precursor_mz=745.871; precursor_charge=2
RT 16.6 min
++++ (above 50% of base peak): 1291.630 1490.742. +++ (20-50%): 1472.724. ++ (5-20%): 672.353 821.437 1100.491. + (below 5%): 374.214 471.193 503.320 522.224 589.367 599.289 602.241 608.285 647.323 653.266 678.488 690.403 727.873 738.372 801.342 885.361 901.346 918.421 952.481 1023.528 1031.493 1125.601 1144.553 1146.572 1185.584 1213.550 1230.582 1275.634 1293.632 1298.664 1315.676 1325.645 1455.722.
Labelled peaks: 522.224 [b6-NH3+], 589.367 [y5+], 602.241 [int PGNAMM], 653.266 [b7-NH3+], 672.353 [b13++], 690.403 [y6+], 801.342 [b8+], 821.437 [y7+], 885.361 [b9-NH3+], 952.481 [y8+], 1023.528 [y9+], 1100.491 [b11-NH3+], 1213.550 [b12-NH3+], 1230.582 [b12+], 1291.630 [y12+], 1325.645 [b13-H2O+], 1490.742 [precursor+]
Best match: QAPGNAMMTSKLLE, high
PTMs: none | Chemical formula: C62H107N17O21S2 | Explained intensity: 72% | Bonds covered: 8 of 13 | Source protein: PNPLA domain-containing protein (ipla-7, G5EF58) | Residues: 42-55 | Precursor neutral mass: 1489.727 Da | Order not shown by the fragments: Q1-A2, P3-N5, S10-L12

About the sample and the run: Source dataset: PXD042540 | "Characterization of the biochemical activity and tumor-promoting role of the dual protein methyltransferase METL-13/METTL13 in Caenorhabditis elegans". Sample from Caenorhabditis elegans. Proteolytic enzyme: Glu-C.